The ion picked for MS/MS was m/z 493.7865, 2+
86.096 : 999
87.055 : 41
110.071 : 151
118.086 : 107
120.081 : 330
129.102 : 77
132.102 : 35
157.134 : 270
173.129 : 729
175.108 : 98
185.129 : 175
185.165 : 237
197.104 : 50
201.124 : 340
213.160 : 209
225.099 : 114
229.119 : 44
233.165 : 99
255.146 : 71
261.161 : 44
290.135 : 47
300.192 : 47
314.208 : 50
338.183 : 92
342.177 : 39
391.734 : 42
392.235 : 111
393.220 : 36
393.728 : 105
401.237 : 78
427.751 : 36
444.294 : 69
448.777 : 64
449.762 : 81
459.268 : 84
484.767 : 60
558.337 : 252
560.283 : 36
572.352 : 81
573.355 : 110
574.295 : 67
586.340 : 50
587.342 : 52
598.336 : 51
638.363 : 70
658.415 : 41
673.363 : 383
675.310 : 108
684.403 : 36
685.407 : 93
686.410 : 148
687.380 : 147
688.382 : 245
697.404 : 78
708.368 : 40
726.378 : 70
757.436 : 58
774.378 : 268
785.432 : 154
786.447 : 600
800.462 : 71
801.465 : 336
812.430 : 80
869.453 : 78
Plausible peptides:
#1 SLLDNGLRV (secure)
Mods: none
Elemental formula: C42H75N13O14
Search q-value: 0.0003
Protein match: Cytochrome b-c1 complex subunit 1, mitochondrial (UQCRC1, P31930)
Position in protein: 51-59
Species: Homo sapiens
Neutral mass: 985.558 Da
Annotated peaks: 86.10: imm L/I, 87.06: imm N, 118.09: y(1), 173.13: a(2), 201.12: b(2), 229.12: internal LD, 314.21: b(3), 393.73: y(7)(2+), 444.29: y(4), 558.34: y(5), 673.36: y(6), 786.45: y(7)
Probably co-isolated: FLSHLVDGV, 2+, precursor 493.77. Ions: 175.11: y(2), 261.16: b(2), 290.14: y(3), 598.34: b(5), 697.40: b(6), 726.38: y(7), 812.43: b(7), 869.45: b(8)

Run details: The sample material stems from Homo sapiens. Conditions of this sample: run type: fraction series; strain: SK-N-MC expressing HLA-A*02:01; material: cells; health: Ewing sarcoma; treatment: interferon gamma; dose: 100 IU/mL; time: 24 h; extract: HLA class I peptides (bb7.2 immunoprecipitation); fraction: 3. Sample preparation did not include digestion with a protease. Fragmentation was carried out by HCD, with Orbitrap Fusion as the instrument.